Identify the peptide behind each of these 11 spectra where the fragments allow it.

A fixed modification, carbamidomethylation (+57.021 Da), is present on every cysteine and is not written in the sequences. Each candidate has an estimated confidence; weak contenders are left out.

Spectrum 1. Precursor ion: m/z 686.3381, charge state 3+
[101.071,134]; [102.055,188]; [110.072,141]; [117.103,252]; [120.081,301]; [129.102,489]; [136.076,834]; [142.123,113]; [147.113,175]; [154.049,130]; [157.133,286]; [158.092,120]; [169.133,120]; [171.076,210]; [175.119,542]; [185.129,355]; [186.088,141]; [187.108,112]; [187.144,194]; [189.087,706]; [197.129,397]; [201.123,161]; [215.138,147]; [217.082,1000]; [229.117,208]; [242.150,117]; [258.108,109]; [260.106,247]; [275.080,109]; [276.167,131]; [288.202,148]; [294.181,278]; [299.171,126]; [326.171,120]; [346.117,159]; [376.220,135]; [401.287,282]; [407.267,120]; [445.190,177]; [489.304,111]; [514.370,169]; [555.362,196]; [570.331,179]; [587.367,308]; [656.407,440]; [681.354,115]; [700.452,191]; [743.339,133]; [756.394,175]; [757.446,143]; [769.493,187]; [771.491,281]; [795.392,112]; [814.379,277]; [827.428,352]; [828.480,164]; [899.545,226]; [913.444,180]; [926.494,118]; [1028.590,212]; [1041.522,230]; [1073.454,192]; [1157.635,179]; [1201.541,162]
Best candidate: VCNALALLQCVASHNETR with an M+1 precursor
Confidence: 85%
Cleavages seen: 8 of 17
Species: Neurospora crassa
Measured neutral mass: 2055.992 Da (M+1 peak)
Order not shown by the fragments: V1-C2, N3-A4, L5-L8, Q9-C10, S13-E16
Peak identities:
imm. Q	101.071
imm. E	102.055
imm. H	110.072
y1-NH3	158.092
y1	175.119
b2	260.106
y2	276.167
b4	445.190
y6	743.339
y7	814.379
y8	913.444
y10	1201.541

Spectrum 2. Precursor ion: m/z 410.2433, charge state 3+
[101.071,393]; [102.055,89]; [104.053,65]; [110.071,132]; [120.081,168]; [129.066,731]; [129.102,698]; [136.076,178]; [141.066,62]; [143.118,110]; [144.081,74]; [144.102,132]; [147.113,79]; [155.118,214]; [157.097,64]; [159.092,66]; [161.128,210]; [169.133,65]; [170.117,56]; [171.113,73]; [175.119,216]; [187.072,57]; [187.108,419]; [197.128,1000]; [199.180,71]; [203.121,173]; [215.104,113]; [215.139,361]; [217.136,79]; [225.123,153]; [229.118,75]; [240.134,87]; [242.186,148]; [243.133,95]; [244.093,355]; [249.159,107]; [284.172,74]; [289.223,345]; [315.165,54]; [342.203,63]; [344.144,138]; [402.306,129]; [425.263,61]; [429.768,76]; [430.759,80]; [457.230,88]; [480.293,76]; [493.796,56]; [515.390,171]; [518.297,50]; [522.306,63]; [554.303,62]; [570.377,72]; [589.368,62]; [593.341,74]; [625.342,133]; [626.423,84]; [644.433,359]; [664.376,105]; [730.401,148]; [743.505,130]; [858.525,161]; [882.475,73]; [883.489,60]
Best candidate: EIGADVELLKK[Methyl]
Confidence: 65%
Other contenders: EIGADVELLK[Methyl]K 25%
The fragments leave the site open.
Species: Neurospora crassa
Measured neutral mass: 1227.708 Da
Peak identities (first sequence):
a1	102.055
y1-H2O	143.118
y1-NH3	144.102
y1	161.128
a2	215.139
b2-H2O	225.123
b2	243.133
int. GAD	244.093
y2	289.223
int. VEL	342.203
int. DVE	344.144
y3	402.306
y7++	429.768
int. DVEL	457.230
y9++	493.796
y4	515.390
y5-H2O	626.423
y5	644.433
y6	743.505
y7	858.525

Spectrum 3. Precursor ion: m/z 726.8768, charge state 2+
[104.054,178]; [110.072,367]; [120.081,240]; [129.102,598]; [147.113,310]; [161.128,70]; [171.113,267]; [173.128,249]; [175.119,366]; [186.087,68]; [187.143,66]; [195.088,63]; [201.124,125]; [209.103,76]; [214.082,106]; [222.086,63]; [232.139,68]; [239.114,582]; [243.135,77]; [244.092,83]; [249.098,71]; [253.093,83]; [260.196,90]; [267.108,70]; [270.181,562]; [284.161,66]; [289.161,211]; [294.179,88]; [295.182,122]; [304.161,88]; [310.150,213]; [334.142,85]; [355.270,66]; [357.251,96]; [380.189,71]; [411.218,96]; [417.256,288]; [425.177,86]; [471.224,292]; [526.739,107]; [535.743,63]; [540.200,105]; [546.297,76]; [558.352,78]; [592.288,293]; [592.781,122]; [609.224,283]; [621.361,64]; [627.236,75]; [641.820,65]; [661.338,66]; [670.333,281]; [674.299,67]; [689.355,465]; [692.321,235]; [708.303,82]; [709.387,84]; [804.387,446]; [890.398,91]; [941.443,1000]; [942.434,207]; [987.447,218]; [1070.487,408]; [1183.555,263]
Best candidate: IGVLEHDE[Methyl]EKGGR
Confidence: 85%
Other contenders: IGVLEHDEE[Methyl]KGGR 5%
The fragments leave the site open.
Cleavages seen: 12 of 12
Species: Neurospora crassa
Measured neutral mass: 1451.739 Da
Order not shown by the fragments: none
Peak identities (first sequence):
imm. H	110.072
b2	171.113
y1	175.119
y2	232.139
int. EH-CO	239.114
int. LE	243.135
int. EH-H2O	249.098
int. HD	253.093
int. EH	267.108
b3	270.181
y3	289.161
int. LEH	380.189
y4	417.256
y8++	471.224
y9-H2O++	526.739
y9++	535.743
y5	546.297
y10++	592.288
y11++	641.820
y12++	670.333
y6	689.355
y7	804.387
y8	941.443
y9	1070.487
y10	1183.555

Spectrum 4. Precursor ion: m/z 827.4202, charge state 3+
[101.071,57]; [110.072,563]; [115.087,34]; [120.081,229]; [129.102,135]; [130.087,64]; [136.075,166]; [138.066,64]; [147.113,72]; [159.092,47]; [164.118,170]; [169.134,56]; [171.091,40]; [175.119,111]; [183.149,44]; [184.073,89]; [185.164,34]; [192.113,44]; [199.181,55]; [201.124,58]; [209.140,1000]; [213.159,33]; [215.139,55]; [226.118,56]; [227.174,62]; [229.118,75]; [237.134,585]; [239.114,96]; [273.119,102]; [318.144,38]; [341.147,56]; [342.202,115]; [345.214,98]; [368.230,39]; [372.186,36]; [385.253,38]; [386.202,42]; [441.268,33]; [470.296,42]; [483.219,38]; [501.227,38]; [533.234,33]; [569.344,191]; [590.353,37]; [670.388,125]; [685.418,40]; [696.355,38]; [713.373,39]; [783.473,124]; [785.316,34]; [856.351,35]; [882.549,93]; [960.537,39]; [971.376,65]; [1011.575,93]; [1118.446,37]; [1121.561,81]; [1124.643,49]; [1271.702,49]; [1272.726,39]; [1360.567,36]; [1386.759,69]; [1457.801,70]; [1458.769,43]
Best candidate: HVPQDGYSHADFLEVLTPSPLR with an M+2 precursor
Confidence: 90%
Cleavages seen: 10 of 21
Species: Neurospora crassa
Measured neutral mass: 2479.239 Da (M+2 peak)
Order not shown by the fragments: H1-V2, P3-H9, D11-L13, P18-S19, P20-L21
Peak identities:
imm. Q	101.071
imm. H	110.072
imm. F	120.081
imm. Y	136.075
y1	175.119
int. VL-CO	185.164
int. EV-CO	201.124
a2	209.140
int. VL	213.159
int. LT	215.139
int. PQ	226.118
int. EV	229.118
b2	237.134
int. PQD	341.147
int. LEV	342.202
y3-NH3	368.230
y3	385.253
y5	569.344
y6	670.388
y7	783.473
y8	882.549
y9	1011.575
y20++	1121.561
y12	1386.759
y13	1457.801

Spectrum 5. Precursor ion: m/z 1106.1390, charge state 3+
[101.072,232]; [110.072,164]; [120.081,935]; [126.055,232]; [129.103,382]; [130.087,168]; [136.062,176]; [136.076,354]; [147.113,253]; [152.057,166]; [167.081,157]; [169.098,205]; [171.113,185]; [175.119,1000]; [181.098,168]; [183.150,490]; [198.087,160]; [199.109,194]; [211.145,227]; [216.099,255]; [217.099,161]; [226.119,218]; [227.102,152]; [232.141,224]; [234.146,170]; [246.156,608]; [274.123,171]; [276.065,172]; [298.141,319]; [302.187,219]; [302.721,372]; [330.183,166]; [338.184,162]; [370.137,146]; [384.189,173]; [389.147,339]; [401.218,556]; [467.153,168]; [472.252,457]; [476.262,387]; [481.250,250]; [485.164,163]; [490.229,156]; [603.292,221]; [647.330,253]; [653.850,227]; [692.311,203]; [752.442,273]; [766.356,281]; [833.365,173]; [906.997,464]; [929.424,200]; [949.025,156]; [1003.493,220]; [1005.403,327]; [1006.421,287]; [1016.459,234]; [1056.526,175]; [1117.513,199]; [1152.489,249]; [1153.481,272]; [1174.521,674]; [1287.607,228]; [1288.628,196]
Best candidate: LCDFGVSGDYGTNGAANT[Phospho]FIGTSYYMAPER with an M+2 precursor
Confidence: 40%
Other contenders: LCDFGVS[Phospho]GDYGTNGAANTFIGTSYYMAPER with an M+2 precursor 20%; LCDFGVSGDY[Phospho]GTNGAANTFIGTSYYMAPER with an M+2 precursor 15%; LCDFGVSGDYGT[Phospho]NGAANTFIGTSYYMAPER with an M+2 precursor 5%
The fragments leave the site open.
Species: Neurospora crassa
Measured neutral mass: 3315.395 Da (M+2 peak)
Peak identities (first sequence):
imm. F	120.081
imm. Y	136.076
y1	175.119
b2	274.123
int. APE	298.141
y3-NH3	384.189
b3	389.147
y3	401.218
y4	472.252
y5	603.292
b6	692.311
y6	766.356
y7	929.424
y8	1016.459
y9	1117.513
b11-H2O	1153.481
y10	1174.521
y11	1287.607

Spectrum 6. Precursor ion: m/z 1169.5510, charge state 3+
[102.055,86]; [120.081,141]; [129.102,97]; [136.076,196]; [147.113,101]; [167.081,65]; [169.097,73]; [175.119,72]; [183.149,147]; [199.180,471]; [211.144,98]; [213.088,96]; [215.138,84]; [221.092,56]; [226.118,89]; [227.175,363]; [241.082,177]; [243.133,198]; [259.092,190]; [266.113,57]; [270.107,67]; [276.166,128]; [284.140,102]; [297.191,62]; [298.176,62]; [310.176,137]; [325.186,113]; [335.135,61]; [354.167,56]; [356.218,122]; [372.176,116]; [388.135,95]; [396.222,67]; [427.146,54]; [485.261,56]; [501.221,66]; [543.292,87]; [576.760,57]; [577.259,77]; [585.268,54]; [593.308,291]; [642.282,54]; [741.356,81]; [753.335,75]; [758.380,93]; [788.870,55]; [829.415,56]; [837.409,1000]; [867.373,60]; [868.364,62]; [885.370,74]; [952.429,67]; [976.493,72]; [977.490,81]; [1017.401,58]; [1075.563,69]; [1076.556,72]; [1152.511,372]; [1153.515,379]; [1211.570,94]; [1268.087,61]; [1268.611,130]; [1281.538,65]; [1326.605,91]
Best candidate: ILEEEGPDSPLLEDLYDHIDKMDPSTFETR with an M+2 precursor
Confidence: 90%
Cleavages seen: 10 of 29
Species: Neurospora crassa
Measured neutral mass: 3505.631 Da (M+2 peak)
Order not shown by the fragments: E5-D17, H18-I19, K21-M22, P24-E28
Peak identities:
imm. E	102.055
imm. F	120.081
imm. Y	136.076
y1	175.119
a2	199.180
b2	227.175
int. GPD	270.107
y2	276.166
int. SPL	298.176
int. LEE-H2O	354.167
b3	356.218
int. LEE	372.176
int. EEE	388.135
b4	485.261
int. LEEE	501.221
y13++	788.870
y7	837.409
y8	952.429
y10	1211.570
y11	1326.605

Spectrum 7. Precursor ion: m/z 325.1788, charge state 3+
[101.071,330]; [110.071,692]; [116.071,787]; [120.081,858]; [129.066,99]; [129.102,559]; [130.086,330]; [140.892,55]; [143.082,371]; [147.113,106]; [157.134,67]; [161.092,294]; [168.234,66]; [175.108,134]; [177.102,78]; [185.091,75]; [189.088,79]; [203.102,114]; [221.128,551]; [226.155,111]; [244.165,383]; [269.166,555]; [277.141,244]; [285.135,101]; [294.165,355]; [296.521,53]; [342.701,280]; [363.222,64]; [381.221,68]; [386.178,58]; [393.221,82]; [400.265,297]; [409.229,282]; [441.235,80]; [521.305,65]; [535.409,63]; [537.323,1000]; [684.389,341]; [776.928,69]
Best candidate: STTFHRPK
Confidence: 99%
Cleavages seen: 6 of 7
Species: Neurospora crassa
Measured neutral mass: 972.515 Da
Order not shown by the fragments: S1-T2
Peak identities:
imm. H	110.071
imm. F	120.081
y1-H2O	129.102
y1-NH3	130.086
y1	147.113
a2	161.092
int. TT-CO	175.108
int. TT-H2O	185.091
b2	189.088
int. TT	203.102
y2-H2O	226.155
y2	244.165
y4++	269.166
int. FH	285.135
int. HR	294.165
y5++	342.701
y6++	393.221
y3	400.265
int. FHR	441.235
y4	537.323
y5	684.389

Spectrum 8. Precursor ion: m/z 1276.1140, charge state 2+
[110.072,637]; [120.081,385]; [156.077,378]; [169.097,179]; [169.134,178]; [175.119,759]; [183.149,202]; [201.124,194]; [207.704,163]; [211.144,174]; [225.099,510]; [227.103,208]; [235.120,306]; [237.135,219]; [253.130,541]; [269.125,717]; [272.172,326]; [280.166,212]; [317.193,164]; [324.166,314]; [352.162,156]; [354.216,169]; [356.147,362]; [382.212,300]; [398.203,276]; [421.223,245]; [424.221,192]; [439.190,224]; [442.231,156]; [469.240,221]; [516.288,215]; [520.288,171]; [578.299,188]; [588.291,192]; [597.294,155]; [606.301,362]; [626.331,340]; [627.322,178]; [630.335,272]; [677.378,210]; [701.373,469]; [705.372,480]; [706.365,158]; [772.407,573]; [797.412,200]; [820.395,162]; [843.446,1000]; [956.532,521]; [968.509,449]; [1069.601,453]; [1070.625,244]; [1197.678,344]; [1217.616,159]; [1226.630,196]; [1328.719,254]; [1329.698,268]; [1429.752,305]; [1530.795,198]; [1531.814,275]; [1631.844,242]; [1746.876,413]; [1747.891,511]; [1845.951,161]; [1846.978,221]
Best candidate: ANTIS[Phospho]HVDTTTMQLIAAANAQAAR with an M+2 precursor
Confidence: 55%
Other contenders: ANT[Phospho]ISHVDTTTMQLIAAANAQAAR with an M+2 precursor 40%
The fragments leave the site open.
Species: Neurospora crassa
Measured neutral mass: 2550.213 Da (M+2 peak)
Peak identities (first sequence):
imm. H	110.072
y1	175.119
int. HV	237.135
b3-H2O	269.125
y3	317.193
int. HVD	352.162
b4-H2O	382.212
b5-H3PO4	469.240
y5	516.288
b6-H3PO4	606.301
y6	630.335
y7	701.373
b7-H3PO4	705.372
y14-H2O++	706.365
y8	772.407
b8-H3PO4	820.395
y9	843.446
y10	956.532
y11	1069.601
y12	1197.678
y13	1328.719
y14	1429.752
y15	1530.795
y16	1631.844
y17	1746.876
y17 isotope	1747.891
y18	1845.951

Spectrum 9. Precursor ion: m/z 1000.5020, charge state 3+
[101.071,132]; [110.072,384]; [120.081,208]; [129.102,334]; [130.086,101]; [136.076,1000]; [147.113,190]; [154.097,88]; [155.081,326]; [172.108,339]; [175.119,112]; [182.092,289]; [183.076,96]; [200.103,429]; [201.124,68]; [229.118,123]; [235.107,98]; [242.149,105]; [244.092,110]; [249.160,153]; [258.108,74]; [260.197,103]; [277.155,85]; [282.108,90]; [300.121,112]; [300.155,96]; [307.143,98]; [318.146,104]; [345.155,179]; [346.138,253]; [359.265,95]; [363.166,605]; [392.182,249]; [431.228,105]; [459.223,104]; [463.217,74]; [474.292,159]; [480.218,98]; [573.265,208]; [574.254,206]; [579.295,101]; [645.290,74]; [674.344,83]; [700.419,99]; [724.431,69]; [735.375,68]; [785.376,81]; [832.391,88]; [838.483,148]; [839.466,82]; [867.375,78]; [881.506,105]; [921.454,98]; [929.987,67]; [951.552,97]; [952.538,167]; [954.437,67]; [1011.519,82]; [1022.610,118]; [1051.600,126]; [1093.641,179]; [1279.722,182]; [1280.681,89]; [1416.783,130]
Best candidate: QAYLDAANEYGNTGLHWAALGGHLDVIK with an M+2 precursor
Confidence: 90%
Other contenders: QAYLDAAN[Deamidated]EYGNTGLHWAALGGHLDVIK with an M+1 precursor 10%
Deamidation and a 13C precursor both add about 1 Da.
Cleavages seen: 15 of 27
Species: Neurospora crassa
Measured neutral mass: 2998.484 Da (M+2 peak)
Order not shown by the fragments: Q1-A2, L4-E9, G11-L15, H23-L24
Peak identities (first sequence):
a1	101.071
imm. H	110.072
y1-H2O	129.102
y1-NH3	130.086
imm. Y	136.076
y1	147.113
a2	172.108
b2-H2O	182.092
b2-NH3	183.076
b2	200.103
int. LD-CO	201.124
int. LD	229.118
int. AY	235.107
int. ALG	242.149
int. NE	244.092
int. YL-CO	249.160
int. DAA	258.108
y2	260.197
int. YL	277.155
int. LDA	300.155
b3-H2O	345.155
b3-NH3	346.138
y3	359.265
b3	363.166
int. YLD	392.182
b4-NH3	459.223
int. AYLD	463.217
y4	474.292
b5-H2O	573.265
b5-NH3	574.254
b6-NH3	645.290
y6	724.431
y8	838.483
y18++	929.987
y9	951.552
y19++	1011.519
y10	1022.610
y11	1093.641
y12	1279.722
y13	1416.783

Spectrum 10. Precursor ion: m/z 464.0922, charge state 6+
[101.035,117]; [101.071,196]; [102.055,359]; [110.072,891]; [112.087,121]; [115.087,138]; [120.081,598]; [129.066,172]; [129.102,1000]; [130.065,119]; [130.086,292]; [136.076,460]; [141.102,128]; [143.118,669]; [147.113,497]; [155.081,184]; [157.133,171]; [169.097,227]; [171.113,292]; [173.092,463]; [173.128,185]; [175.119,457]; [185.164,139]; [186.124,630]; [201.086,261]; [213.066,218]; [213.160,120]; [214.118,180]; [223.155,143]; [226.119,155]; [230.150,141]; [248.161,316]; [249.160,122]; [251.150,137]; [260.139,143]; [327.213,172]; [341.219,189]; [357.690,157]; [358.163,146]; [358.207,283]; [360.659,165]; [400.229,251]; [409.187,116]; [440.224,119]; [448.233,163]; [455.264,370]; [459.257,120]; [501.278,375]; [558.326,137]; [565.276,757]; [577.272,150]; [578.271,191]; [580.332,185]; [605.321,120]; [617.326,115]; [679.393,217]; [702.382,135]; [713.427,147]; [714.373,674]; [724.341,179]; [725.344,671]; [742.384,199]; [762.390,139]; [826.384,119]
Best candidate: AVRPPQESVNLRPTVLAAHHNSGVTK with an M+1 precursor
Confidence: 85%
Cleavages seen: 7 of 25
Species: Neurospora crassa
Measured neutral mass: 2778.510 Da (M+1 peak)
Order not shown by the fragments: A1-V2, P4-A18, N21-V24
Peak identities:
imm. Q	101.071
imm. E	102.055
imm. H	110.072
imm. R-NH3	112.087
y1-H2O	129.102
y1-NH3	130.086
a2	143.118
y1	147.113
b2	171.113
y2-H2O	230.150
y2	248.161
b3	327.213
y8++	440.224
y6	605.321
y7	742.384

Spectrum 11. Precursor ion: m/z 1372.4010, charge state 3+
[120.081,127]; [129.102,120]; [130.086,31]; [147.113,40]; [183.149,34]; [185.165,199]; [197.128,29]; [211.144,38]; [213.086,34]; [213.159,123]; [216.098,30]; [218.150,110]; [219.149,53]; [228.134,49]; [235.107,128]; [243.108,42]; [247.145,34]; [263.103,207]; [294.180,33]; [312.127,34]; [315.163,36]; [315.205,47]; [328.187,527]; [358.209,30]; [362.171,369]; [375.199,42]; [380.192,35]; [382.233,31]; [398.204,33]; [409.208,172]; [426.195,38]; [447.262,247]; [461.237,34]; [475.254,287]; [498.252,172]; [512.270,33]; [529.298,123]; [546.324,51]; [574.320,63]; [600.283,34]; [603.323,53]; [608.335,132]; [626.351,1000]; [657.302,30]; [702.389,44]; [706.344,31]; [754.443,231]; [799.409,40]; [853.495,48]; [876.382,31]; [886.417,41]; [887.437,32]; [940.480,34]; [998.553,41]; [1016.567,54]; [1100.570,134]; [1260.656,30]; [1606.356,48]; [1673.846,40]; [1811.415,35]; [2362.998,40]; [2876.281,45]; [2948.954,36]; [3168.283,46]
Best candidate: LVDFVQNSPLFGLN[Deamidated]VADADKIAIDADEILYVKPPVDAK with an M+1 precursor
Confidence: 65%
Other contenders: LVDFVQNSPLFGLNVADADKIAIDADEILYVKPPVDAK with an M+2 precursor 25%
Deamidation and a 13C precursor both add about 1 Da.
Species: Neurospora crassa
Measured neutral mass: 4114.181 Da (M+1 peak)
Peak identities (first sequence):
imm. F	120.081
y1-H2O	129.102
y1-NH3	130.086
y1	147.113
int. PL-CO	183.149
a2	185.165
int. PV	197.128
int. PL	211.144
b2	213.159
y2	218.150
int. FV-CO	219.149
int. VQ	228.134
int. DF-CO	235.107
int. QN	243.108
int. FV	247.145
int. DF	263.103
int. PPV	294.180
y3-H2O	315.163
b3	328.187
int. PLF	358.209
int. VDF	362.171
int. FVQ	375.199
int. PPVD	409.208
a4	447.262
int. VDFV	461.237
b4	475.254
y5-NH3	512.270
y5	529.298
a5	546.324
b5	574.320
y6-H2O	608.335
y6	626.351
b6	702.389
y7	754.443
b7-NH3	799.409
b8-NH3	886.417
y9-H2O	998.553
y9	1016.567
b11	1260.656
y30++	1606.356

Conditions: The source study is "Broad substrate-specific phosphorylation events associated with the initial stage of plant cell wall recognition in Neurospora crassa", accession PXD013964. The biological material was derived from Neurospora crassa. Digest: trypsin. Instrument for these spectra: Q Exactive.